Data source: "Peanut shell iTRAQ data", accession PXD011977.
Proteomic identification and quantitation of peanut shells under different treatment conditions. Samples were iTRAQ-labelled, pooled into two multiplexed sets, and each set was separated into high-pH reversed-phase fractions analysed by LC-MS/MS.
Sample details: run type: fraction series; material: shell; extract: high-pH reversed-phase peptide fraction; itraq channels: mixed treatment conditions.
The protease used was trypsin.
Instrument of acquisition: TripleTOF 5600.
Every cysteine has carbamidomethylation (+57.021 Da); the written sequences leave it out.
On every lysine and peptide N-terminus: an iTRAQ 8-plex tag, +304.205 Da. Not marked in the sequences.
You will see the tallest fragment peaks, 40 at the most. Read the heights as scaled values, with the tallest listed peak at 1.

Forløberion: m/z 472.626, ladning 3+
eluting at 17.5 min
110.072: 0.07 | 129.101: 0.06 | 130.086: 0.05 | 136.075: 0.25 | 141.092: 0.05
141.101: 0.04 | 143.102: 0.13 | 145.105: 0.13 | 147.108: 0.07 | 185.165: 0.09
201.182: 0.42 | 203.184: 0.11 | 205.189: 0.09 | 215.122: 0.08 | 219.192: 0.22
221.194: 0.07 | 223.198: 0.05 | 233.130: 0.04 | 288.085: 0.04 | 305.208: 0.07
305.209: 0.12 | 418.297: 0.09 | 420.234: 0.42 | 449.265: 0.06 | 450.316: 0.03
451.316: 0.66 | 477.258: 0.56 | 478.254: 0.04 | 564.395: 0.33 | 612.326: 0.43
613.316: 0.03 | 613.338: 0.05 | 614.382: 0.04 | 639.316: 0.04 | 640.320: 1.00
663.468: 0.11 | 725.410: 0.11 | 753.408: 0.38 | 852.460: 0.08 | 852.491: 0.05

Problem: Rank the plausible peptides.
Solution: N[Deamidated]GYIVIK
Chance of being right: 99%

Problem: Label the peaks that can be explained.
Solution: 136.08 -> imm Y, 305.21 -> whole tag, 420.23 -> b1, 449.27 -> a2, 451.32 -> y1, 477.26 -> b2, 478.25 -> b2 iso1, 564.40 -> y2, 612.33 -> a3, 613.34 -> a3 iso1, 640.32 -> b3, 663.47 -> y3, 725.41 -> a4, 753.41 -> b4, 852.46 -> b5